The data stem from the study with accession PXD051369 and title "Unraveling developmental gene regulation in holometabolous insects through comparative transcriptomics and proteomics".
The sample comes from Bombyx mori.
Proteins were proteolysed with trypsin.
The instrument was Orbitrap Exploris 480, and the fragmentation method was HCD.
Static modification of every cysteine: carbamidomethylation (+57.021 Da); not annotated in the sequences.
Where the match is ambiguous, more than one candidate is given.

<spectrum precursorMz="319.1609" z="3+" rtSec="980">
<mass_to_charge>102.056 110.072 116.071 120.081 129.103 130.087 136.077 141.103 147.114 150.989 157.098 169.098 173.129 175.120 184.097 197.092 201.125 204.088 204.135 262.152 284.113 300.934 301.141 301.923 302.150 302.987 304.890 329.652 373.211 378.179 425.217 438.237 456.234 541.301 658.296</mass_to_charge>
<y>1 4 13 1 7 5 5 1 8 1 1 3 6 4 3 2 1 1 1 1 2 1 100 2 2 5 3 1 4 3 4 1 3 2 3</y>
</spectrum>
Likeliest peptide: LSPSDHGSR, 90%
Modifications: none
Formula: C38H62N14O15
Calculated monoisotopic mass: 954.4519 Da
Explained intensity: 13%
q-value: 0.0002
Observed mass: 954.461 Da
Order not fixed by the main ion series: L1-S2, S4-D5, H6-G7
Assigned peaks: 173.129 a2, 110.072 imm. H, 175.120 y1, 378.179 y7²⁺, 456.234 y4, 658.296 y6, 302.150 y3-NH3, 201.125 b2, 329.652 y6²⁺, 262.152 y2